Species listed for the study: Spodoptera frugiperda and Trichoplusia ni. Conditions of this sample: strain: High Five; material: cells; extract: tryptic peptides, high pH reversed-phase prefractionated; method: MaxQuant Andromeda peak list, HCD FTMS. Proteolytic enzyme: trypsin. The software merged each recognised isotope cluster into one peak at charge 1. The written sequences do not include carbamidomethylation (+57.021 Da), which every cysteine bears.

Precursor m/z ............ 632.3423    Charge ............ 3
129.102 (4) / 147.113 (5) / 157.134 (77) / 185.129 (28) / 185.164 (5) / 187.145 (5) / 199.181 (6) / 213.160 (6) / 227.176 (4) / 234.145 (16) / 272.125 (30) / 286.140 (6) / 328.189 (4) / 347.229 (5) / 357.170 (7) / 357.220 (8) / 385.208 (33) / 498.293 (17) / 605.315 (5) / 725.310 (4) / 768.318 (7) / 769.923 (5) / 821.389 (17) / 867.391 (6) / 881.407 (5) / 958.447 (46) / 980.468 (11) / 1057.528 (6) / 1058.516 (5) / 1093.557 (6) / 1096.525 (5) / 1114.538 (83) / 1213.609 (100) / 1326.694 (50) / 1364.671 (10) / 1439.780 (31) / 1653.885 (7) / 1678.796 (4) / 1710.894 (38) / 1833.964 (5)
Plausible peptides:
- ALGDVLIVGVHTDEEISK - firm, 99%
Modified residues: none; Theoretical neutral mass: 1894.0048 Da; Error: +0.2 ppm; Share of listed intensity explained: 85%; Cleavages seen: 13 of 17; Observed mass: 1894.005 Da
Annotation: y1 (147.113) | y2 (234.145) | y3 (347.229) | y5 (605.315) | y7 (821.389) | y8 (958.447) | y10 (1114.538) | y11 (1213.609) | y12 (1326.694) | y13 (1439.780) | y14++ (769.923) | y15 (1653.885) | y16 (1710.894) | b2 (185.129) | y1-H2O (129.102) | y10-H2O (1096.525) | a2 (157.134) | VL-CO internal (185.164) | LI-CO internal (199.181) | VL internal (213.160) | LI internal (227.176) | GDV internal (272.125) | LGD internal (286.140) | DVL internal (328.189) | LGDV internal (385.208)